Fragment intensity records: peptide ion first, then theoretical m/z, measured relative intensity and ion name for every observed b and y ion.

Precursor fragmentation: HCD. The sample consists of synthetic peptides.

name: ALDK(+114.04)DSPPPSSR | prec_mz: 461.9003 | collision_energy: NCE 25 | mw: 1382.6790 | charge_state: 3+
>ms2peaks
175.119 : 2 "y1"
185.128 : 13 "b2"
223.622 : 2 "y4²⁺"
272.148 : 16 "y5²⁺"
300.155 : 3 "b3"
320.674 : 48 "y6²⁺"
349.183 : 4 "y3"
364.190 : 3 "y7²⁺"
372.680 : 4 "b6²⁺"
421.206 : 12 "b7²⁺"
421.704 : 6 "y8²⁺"
446.236 : 93 "y4"
469.733 : 4 "b8²⁺"
542.293 : 1 "b4"
542.773 : 3 "y9²⁺"
543.289 : 100 "y5"
600.286 : 20 "y10²⁺"
640.341 : 23 "y6"
656.828 : 2 "y11²⁺"
744.352 : 35 "b6"
841.405 : 7 "b7"
842.400 : 7 "y8"

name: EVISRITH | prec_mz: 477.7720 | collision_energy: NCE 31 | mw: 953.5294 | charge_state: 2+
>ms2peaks
156.077 : 75 "y1"
229.118 : 21 "b2"
257.124 : 19 "y2"
363.716 : 24 "y6²⁺"
413.251 : 9 "y7²⁺"
585.336 : 5 "b5"
613.342 : 63 "y5"
726.426 : 100 "y6"
799.467 : 17 "b7"

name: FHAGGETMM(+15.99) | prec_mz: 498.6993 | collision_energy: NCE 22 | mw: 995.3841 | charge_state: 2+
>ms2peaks
166.053 : 100 "y1"
285.135 : 7 "b2"
297.094 : 22 "y2"
356.172 : 3 "b3"
398.141 : 6 "y3"
416.176 : 3 "b8²⁺"
470.215 : 1 "b5"
599.257 : 12 "b6"
700.305 : 26 "b7"
712.264 : 3 "y7"
831.345 : 72 "b8"

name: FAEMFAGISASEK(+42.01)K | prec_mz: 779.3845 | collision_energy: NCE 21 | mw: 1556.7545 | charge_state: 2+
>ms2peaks
147.113 : 12 "y1"
219.113 : 23 "b2"
317.218 : 14 "y2"
348.155 : 54 "b3"
446.261 : 7 "y3"
479.196 : 27 "b4"
533.293 : 23 "y4"
540.290 : 3 "y10²⁺"
604.330 : 21 "y5"
605.810 : 4 "y11²⁺"
626.264 : 26 "b5"
670.332 : 16 "y12²⁺"
691.362 : 94 "y6"
697.301 : 42 "b6"
754.323 : 15 "b7"
804.446 : 25 "y7"
861.468 : 93 "y8"
867.407 : 35 "b8"
932.505 : 100 "y9"
954.439 : 9 "b9"
1025.476 : 3 "b10"
1079.573 : 75 "y10"
1210.614 : 32 "y11"
1339.656 : 12 "y12"
1411.656 : 4 "b13"

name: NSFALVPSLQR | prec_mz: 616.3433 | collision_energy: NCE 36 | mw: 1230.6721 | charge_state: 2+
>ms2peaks
175.119 : 17 "y1"
202.082 : 16 "b2"
300.677 : 2 "y5²⁺"
303.178 : 2 "y2"
349.151 : 29 "b3"
420.188 : 14 "b4"
503.294 : 2 "y4"
533.272 : 2 "b5"
600.346 : 100 "y5"
699.415 : 36 "y6"
812.499 : 38 "y7"
883.536 : 39 "y8"
1030.604 : 15 "y9"

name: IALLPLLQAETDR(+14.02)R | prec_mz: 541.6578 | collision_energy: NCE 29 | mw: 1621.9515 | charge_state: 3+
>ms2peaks
175.119 : 2 "y1"
185.128 : 21 "b2"
298.213 : 18 "b3"
345.236 : 7 "y2"
411.297 : 1 "b4"
501.770 : 2 "y8²⁺"
558.312 : 2 "y9²⁺"
606.838 : 100 "y10²⁺"
663.380 : 27 "y11²⁺"
719.922 : 63 "y12²⁺"
755.441 : 38 "y13²⁺"

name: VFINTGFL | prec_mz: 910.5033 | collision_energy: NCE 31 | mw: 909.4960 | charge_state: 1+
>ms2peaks
247.144 : 100 "b2"
279.170 : 19 "y2"
336.192 : 10 "y3"
360.228 : 15 "b3"
437.239 : 12 "y4"
474.271 : 13 "b4"
551.282 : 8 "y5"
664.366 : 6 "y6"
779.409 : 6 "b7"

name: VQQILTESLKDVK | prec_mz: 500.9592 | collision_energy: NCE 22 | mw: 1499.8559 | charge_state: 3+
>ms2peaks
147.113 : 3 "y1"
228.134 : 40 "b2"
246.181 : 36 "y2"
345.213 : 1 "y6²⁺"
356.193 : 7 "b3"
409.735 : 1 "y7²⁺"
460.258 : 4 "y8²⁺"
469.277 : 3 "b4"
516.800 : 9 "y9²⁺"
573.342 : 18 "y10²⁺"
582.361 : 1 "b5"
628.348 : 42 "b11²⁺"
637.372 : 100 "y11²⁺"
689.419 : 2 "y6"
701.401 : 18 "y12²⁺"
919.509 : 2 "y8"
1032.594 : 2 "y9"

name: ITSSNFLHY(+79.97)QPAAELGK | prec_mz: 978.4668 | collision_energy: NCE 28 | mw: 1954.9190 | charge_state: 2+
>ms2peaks
147.113 : 10 "y1"
204.134 : 81 "y2"
215.139 : 6 "b2"
317.218 : 94 "y3"
446.261 : 63 "y4"
517.298 : 46 "y5"
588.335 : 7 "y6"
650.314 : 10 "b6"
685.388 : 100 "y7"
720.321 : 7 "b12²⁺"
727.347 : 13 "y12²⁺"
763.398 : 9 "b7"
784.369 : 8 "y13²⁺"
813.446 : 12 "y8"
820.361 : 11 "b14²⁺"
827.885 : 21 "y14²⁺"
871.401 : 44 "y15²⁺"
900.457 : 28 "b8"
921.925 : 36 "y16²⁺"
1056.476 : 48 "y9"
1143.487 : 31 "b9"
1193.535 : 65 "y10"
1271.546 : 79 "b10"
1306.619 : 28 "y11"
1439.635 : 22 "b12"
1510.673 : 22 "b13"
1639.715 : 34 "b14"
1752.799 : 10 "b15"

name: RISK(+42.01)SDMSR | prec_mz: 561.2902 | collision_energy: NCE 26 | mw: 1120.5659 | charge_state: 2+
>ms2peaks
175.119 : 14 "y1"
262.151 : 4 "y2"
393.191 : 90 "y3"
474.234 : 3 "b8²⁺"
527.330 : 4 "b4"
614.362 : 1 "b5"
729.389 : 100 "b6"
765.356 : 1 "y6"
852.388 : 6 "y7"
860.429 : 12 "b7"
947.461 : 17 "b8"
965.472 : 18 "y8"

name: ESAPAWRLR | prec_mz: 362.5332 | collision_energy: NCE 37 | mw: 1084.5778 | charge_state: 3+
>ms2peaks
175.119 : 28 "y1"
222.656 : 1 "y3²⁺"
288.203 : 10 "y2"
315.695 : 13 "y4²⁺"
351.214 : 65 "y5²⁺"
399.740 : 100 "y6²⁺"
435.259 : 16 "y7²⁺"
444.304 : 2 "y3"
478.775 : 7 "y8²⁺"
630.383 : 5 "y4"
701.421 : 7 "y5"
798.473 : 2 "y6"

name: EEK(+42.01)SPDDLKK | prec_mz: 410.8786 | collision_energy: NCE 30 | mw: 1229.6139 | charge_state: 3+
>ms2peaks
147.113 : 26 "y1"
194.650 : 32 "y3²⁺"
252.163 : 17 "y4²⁺"
259.092 : 2 "b2"
275.208 : 26 "y2"
309.676 : 12 "y5²⁺"
358.203 : 100 "y6²⁺"
388.292 : 24 "y3"
401.719 : 64 "y7²⁺"
486.772 : 12 "y8²⁺"
503.319 : 36 "y4"
551.293 : 8 "y9²⁺"
618.346 : 46 "y5"
715.398 : 47 "y6"
802.430 : 13 "y7"

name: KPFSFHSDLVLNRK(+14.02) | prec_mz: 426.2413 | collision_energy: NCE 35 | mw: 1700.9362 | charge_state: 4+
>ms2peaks
161.128 : 14 "y1"
226.155 : 4 "b2"
272.682 : 15 "y4²⁺"
316.152 : 18 "b8³⁺"
317.230 : 10 "y2"
322.216 : 14 "y5²⁺"
365.880 : 19 "y9³⁺"
373.223 : 4 "b3"
378.758 : 37 "y6²⁺"
414.903 : 2 "y10³⁺"
431.272 : 40 "y3"
436.272 : 14 "y7²⁺"
443.914 : 3 "y11³⁺"
460.255 : 3 "b4"
473.725 : 10 "b8²⁺"
479.788 : 48 "y8²⁺"
544.357 : 94 "y4"
548.317 : 91 "y9²⁺"
607.324 : 13 "b5"
621.851 : 23 "y10²⁺"
643.425 : 52 "y5"
665.367 : 55 "y11²⁺"
738.902 : 39 "y12²⁺"
756.509 : 57 "y6"
871.536 : 35 "y7"
958.568 : 100 "y8"
1095.627 : 17 "y9"